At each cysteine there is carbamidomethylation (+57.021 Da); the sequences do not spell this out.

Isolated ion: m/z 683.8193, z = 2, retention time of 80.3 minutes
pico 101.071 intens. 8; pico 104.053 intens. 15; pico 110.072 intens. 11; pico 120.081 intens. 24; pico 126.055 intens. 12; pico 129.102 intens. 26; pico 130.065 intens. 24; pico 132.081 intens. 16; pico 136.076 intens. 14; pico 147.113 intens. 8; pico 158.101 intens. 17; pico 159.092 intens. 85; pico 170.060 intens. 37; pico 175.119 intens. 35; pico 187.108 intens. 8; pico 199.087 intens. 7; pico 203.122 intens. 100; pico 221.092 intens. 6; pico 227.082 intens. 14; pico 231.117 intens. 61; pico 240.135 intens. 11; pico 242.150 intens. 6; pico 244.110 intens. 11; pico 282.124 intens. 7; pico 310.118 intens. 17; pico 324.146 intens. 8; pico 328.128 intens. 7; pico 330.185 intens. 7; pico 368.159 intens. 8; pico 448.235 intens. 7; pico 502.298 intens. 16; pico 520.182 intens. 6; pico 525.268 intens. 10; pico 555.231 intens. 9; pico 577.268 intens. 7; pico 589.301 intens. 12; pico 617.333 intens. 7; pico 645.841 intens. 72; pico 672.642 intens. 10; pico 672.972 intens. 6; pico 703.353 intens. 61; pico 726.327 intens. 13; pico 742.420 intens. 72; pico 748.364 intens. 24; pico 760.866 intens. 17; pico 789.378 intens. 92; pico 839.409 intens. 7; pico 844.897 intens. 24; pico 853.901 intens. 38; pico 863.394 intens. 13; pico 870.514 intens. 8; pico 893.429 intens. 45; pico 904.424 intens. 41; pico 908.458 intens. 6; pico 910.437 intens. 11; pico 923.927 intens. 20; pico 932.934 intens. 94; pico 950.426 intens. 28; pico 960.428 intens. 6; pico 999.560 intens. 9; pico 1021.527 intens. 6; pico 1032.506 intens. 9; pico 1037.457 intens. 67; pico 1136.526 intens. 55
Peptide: MVVSSDMDEVVR [very high, 99%]
Mods: none; Formula: C55H95N15O21S2; Calculated mass: 1365.6268 Da; Precursor mass error: -2.0 ppm; Share of listed intensity explained: 27%; Bonds covered: 7 of 11; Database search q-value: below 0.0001; Neutral mass: 1365.624 Da; Residues whose order the peaks leave open: M1-V2, M7-D8, E9-V11
Interpreted peaks: 203.122 a2 | 1037.457 y9 | 231.117 b2 | 1136.526 y10 | 175.119 y1 | 950.426 y8 | 748.364 y6 | 502.298 y4 | 104.053 immonium M | 863.394 y7 | 330.185 b3

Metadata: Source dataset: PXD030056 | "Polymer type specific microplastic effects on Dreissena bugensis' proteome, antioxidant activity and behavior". The sample under study is from Dreissena rostriformis bugensis. The proteins were cleaved with trypsin. Source instrument: Q Exactive HF-X.